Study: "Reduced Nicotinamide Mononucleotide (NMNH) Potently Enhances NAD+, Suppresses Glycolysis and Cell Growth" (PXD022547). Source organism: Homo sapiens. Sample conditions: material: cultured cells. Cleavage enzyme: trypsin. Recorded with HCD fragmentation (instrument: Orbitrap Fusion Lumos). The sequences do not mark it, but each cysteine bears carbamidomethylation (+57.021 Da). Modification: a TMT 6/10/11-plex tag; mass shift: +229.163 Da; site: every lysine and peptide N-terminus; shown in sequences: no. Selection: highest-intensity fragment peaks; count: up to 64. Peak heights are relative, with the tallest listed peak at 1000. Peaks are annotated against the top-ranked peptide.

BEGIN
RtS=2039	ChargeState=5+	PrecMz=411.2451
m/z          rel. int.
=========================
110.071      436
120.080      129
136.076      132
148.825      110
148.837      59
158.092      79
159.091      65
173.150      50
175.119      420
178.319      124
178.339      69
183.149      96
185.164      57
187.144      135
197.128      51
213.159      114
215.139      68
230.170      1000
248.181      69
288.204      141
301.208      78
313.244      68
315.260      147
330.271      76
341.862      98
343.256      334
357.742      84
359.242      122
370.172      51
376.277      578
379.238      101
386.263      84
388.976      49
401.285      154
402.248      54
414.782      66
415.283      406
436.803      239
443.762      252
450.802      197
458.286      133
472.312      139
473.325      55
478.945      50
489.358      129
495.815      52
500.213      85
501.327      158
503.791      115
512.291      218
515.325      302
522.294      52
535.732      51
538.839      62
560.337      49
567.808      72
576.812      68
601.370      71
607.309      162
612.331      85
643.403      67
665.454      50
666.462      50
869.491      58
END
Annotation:
110.07: immonium H
158.09: y1-NH3
175.12: y1
230.17: tag ion
288.20: y2
315.26: a1
341.86: y8+++
343.26: b1
359.24: y3
379.24: y6++
415.28: b3++
443.76: y7++
450.80: b4++
512.29: y8++
515.33: b5++
567.81: y9-H2O++
576.81: y9++
601.37: y5
612.33: y10++
869.49: y7-NH3
Possible peptides:
  LEKAEHERELALR, probability 0.99
Mods: only the fixed ones; Formula: C84[13C]8H156N24[15N]2O26; Matched intensity: 51%; Bonds covered: 10 of 12; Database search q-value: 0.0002; Observed mass: 2051.189 Da; Order not shown by the fragments: E2-K3, E9-L10